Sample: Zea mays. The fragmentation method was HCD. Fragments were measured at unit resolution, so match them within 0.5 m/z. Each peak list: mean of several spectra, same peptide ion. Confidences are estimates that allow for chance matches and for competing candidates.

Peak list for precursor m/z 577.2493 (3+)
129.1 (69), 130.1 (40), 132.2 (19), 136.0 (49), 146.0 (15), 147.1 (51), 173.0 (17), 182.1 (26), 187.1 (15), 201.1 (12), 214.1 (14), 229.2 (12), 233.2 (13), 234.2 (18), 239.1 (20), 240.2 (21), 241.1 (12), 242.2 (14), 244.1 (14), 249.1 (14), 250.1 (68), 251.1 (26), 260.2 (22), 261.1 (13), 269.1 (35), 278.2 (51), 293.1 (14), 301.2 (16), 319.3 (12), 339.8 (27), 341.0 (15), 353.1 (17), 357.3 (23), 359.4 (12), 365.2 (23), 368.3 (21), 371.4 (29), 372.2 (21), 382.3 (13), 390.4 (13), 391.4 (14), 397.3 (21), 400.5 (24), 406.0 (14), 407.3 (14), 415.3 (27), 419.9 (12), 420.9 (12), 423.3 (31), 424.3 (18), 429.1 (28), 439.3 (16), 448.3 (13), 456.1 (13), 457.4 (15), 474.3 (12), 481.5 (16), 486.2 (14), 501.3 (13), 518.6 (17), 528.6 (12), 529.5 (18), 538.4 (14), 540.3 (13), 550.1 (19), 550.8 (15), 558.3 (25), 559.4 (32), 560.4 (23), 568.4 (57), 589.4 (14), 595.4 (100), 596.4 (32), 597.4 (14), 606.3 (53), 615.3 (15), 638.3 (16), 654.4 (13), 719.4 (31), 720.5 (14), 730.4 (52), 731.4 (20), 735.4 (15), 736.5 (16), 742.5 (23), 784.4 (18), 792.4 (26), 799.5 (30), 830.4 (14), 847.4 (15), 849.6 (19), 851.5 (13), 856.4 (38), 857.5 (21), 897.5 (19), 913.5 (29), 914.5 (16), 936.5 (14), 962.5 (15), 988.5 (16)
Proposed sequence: KQDGEGDSGGGM[Oxidation]GDYLK
Conf.: very high, 99%
Calculated mass: 1728.7261 Da
Intensity explained: 37%
Bonds covered: 11 of 16
Annotated peaks:
ion	m/z
y5	595.4
y1-H2O or b2++	129.1
b12++	568.4
b7	730.4
y1	147.1
imm Y	136.0
y8	856.4
y5 M+1	596.4
b12-H2O++	559.4
y3	423.3
y7	799.5
y9	913.5
b16++ or y16-H2O++	792.4
b5 or y11++	558.3
y6	742.5
y2	260.2
y8 M+1	857.5
b2-NH3	240.2
b7 M+1	731.4
b11	988.5
y9 M+1	914.5
b6	615.3
y9++ or b10-H2O++	457.4
y4	538.4
y2-H2O	242.2
b14++	654.4